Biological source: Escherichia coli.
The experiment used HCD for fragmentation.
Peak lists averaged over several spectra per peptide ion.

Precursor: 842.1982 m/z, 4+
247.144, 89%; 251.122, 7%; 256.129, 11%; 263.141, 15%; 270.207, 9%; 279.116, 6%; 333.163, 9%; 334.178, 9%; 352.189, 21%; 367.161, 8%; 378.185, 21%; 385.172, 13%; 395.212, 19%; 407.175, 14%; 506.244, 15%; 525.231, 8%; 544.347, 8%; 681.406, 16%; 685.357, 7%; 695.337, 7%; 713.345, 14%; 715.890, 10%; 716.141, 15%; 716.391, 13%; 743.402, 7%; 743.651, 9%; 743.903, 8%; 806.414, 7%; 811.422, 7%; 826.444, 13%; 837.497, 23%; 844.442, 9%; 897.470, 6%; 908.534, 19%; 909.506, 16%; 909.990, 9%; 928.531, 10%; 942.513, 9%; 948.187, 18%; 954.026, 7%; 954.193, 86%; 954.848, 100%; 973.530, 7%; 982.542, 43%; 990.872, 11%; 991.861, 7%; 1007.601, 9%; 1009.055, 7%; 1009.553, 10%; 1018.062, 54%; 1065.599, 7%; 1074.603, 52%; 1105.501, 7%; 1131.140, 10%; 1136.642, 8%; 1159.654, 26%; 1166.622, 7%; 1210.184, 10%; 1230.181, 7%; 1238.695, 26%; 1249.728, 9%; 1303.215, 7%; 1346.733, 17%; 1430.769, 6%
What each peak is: b2 (247.144); int. FM-CO (251.122); int. PAS (256.129); int. FM (279.116); b3 (378.185); int. PASE (385.172); int. FMQ (407.175); b4 (506.244); y9 (909.506); y19^2+ (954.026); y30^3+ (954.193); y20-H2O^2+ (973.530); y20^2+ (982.542); y21-H2O^2+ (1009.055); y21-NH3^2+ (1009.553); y21^2+ (1018.062); y22-H2O^2+ (1065.599); y22^2+ (1074.603); b11 (1105.501); y23^2+ (1131.140); y24^2+ (1159.654); y25^2+ (1210.184); y26-NH3^2+ (1230.181); y26^2+ (1238.695); y27^2+ (1303.215); y28^2+ (1346.733); y30^2+ (1430.769)
Potential peptides:
  VFMQPASEGTGIIAGGAMRAVLEVAGVHN(+0.98)VLAKA - fairly high
Mods: deamidation on N29
Calculated monoisotopic mass: 3364.7636 Da
Explained intensity: 54%
From protein: Small ribosomal subunit protein uS5 (rpsE, P0A7W1)